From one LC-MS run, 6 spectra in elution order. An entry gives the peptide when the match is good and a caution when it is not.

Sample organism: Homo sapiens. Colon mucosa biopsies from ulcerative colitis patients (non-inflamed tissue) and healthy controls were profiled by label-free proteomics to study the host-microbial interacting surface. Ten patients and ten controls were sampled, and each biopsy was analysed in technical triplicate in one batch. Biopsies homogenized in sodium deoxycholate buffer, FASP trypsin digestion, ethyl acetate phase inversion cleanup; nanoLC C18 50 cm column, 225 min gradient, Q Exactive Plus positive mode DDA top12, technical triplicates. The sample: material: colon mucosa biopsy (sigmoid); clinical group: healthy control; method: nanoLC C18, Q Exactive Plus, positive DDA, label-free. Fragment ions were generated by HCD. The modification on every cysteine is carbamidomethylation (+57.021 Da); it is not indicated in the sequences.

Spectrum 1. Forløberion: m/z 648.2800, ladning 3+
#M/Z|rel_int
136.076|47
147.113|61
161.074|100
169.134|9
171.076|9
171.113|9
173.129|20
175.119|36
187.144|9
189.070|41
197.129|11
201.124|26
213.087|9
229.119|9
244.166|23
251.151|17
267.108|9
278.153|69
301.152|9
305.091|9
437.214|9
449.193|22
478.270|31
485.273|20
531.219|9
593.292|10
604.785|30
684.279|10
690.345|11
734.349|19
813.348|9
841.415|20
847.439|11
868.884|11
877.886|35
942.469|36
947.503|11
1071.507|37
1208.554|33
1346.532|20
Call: GMESCGIHETTFN[Deamidated]SIMK, probable
Peak labels: 147.113 y1; 278.153 y2; 478.270 y4; 593.292 y5; 841.415 y7; 942.469 y8; 1071.507 y9; 1208.554 y10; 604.785 y10++; 877.886 y15++; 189.070 b2; 868.884 y15-H2O++; 161.074 a2; 171.113 int(GI); 173.129 int(SI-CO); 201.124 int(SI); 251.151 int(IH); 267.108 int(HE); 305.091 int(SCG); 437.214 int(GIHE)

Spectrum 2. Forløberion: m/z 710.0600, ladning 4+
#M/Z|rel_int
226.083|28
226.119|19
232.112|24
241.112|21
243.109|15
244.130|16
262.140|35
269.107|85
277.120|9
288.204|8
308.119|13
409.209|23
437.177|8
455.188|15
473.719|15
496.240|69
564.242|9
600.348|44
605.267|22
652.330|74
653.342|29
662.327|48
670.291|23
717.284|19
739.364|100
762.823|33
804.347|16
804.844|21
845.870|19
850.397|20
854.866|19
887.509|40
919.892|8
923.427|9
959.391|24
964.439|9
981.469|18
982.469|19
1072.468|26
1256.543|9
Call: HMWFDNQIHEADTTENQSGVSFDK at M+1, probable
Peak labels: 262.140 y2; 409.209 y3; 496.240 y4; 652.330 y6; 739.364 y7; 981.469 y9; 269.107 b2; 455.188 b3; 717.284 b5; 959.391 b7; 1072.468 b8; 605.267 b9++; 762.823 b12++; 244.130 y2-H2O; 850.397 y8-NH3; 964.439 y9-NH3; 437.177 b3-H2O; 804.347 b13-H2O++; 854.866 b14-H2O++; 241.112 a2; 243.109 int(NQ); 804.844 b13-H2O++ iso1; 982.469 y9 iso1

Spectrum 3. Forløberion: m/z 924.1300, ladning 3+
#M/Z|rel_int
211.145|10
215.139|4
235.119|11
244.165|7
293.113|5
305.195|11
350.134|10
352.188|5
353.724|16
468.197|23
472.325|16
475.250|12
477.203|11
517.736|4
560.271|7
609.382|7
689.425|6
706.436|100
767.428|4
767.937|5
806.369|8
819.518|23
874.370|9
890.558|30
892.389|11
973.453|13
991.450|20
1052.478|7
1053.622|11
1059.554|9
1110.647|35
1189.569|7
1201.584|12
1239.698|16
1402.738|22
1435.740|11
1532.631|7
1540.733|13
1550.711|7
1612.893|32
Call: [Acetyl]-M[Oxidation]DSGDGVTHTVPIYEGYALPHAILR, probable
Peak labels: 472.325 y4; 609.382 y5; 305.195 y5++; 706.436 y6; 353.724 y6++; 819.518 y7; 890.558 y8; 1053.622 y9; 1110.647 y10; 1239.698 y11; 1402.738 y12; 1612.893 y14; 211.145 int(PI); 235.119 int(PH); 293.113 int(YE); 350.134 int(YEG); 560.271 int(PIYEG)

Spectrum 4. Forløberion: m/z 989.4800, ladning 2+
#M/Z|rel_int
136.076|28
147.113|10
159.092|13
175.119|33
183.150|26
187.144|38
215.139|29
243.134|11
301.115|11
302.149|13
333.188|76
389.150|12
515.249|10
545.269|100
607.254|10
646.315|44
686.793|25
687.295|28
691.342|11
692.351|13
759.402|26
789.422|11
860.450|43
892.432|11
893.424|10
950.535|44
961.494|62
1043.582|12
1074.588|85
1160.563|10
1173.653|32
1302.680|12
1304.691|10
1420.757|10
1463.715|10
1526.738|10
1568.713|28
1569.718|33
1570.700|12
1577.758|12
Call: TLANDCEVLTTLTPDTGR at M+1, likely or TLAN[Deamidated]DCEVLTTLTPDTGR, unlikely
The 1 Da shift has two readings: isotope or deamidation.
Peak labels for the leading candidate: 175.119 y1; 333.188 y3; 545.269 y5; 646.315 y6; 759.402 y7; 860.450 y8; 961.494 y9; 1074.588 y10; 1173.653 y11; 1302.680 y12; 1577.758 y14; 215.139 b2; 515.249 b5; 187.144 a2; 301.115 int(AND); 389.150 int(CEV)

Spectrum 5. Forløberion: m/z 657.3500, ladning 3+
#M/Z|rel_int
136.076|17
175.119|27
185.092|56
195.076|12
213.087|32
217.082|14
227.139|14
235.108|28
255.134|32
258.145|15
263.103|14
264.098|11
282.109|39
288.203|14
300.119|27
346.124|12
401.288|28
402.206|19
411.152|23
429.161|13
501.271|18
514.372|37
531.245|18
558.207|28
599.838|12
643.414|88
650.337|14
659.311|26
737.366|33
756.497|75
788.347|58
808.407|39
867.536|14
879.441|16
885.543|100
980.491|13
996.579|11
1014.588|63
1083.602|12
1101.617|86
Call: [Acetyl]-DKSKRDPSEEIEILLR, probable
Peak labels: 175.119 y1; 288.203 y2; 401.288 y3; 514.372 y4; 643.414 y5; 756.497 y6; 885.543 y7; 1014.588 y8; 1101.617 y9; 599.838 y10++; 501.271 b4; 867.536 y7-H2O; 996.579 y8-H2O; 1083.602 y9-H2O; 258.145 a2; 185.092 int(PS); 213.087 int(DP); 217.082 int(SE); 282.109 int(DPS-H2O); 300.119 int(DPS); 346.124 int(SEE); 429.161 int(DPSE)

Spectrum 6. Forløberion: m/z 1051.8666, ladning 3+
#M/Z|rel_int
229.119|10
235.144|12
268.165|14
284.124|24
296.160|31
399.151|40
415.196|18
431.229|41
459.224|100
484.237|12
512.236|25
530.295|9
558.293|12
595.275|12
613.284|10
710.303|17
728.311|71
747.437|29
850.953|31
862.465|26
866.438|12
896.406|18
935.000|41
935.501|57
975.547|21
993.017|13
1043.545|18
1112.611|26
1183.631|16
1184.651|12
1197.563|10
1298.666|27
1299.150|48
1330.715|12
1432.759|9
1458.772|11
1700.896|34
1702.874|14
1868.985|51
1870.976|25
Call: [Gln->pyro-Glu]-QAIYVPADDLTDPAPATTFAHLDATTVLSR, probable
Peak labels: 747.437 y7; 862.465 y8; 975.547 y9; 1112.611 y10; 1330.715 y12; 1700.896 y16; 850.953 y16++; 1868.985 y18; 935.000 y18++; 296.160 b3; 459.224 b4; 558.293 b5; 268.165 a3; 431.229 a4; 530.295 a5; 229.119 int(DL); 284.124 int(PAD); 399.151 int(PADD); 512.236 int(PADDL); 613.284 int(PADDLT); 935.501 y18++ iso1